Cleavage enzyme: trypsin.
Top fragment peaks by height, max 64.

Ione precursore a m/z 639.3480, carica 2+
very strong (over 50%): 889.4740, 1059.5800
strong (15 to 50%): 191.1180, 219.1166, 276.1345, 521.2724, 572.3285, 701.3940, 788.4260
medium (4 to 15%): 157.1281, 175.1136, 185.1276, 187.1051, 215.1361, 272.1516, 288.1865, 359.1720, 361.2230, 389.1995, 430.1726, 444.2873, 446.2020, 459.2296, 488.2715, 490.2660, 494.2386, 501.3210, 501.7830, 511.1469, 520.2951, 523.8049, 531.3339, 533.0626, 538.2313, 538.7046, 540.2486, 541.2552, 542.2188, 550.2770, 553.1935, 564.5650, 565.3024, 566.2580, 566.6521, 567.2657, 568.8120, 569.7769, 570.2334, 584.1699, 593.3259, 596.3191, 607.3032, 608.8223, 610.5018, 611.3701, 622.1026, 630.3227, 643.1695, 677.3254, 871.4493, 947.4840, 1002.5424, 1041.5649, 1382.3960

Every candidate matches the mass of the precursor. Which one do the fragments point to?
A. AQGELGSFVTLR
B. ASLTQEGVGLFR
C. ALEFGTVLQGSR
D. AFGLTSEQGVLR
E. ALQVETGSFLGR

D - AFGLTSEQGVLR. Ion matches (b and y): 0 for A, 0 for B, 1 for C, 7 for D and 1 for E.

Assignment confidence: 0.99
Fragment assignments: 191.1180 [a2], 276.1345 [b3], 490.2660 [b5], 501.7830 [y9^2+], 701.3940 [y6], 788.4260 [y7], 889.4740 [y8], 1041.5649 [y10-H2O], 1059.5800 [y10]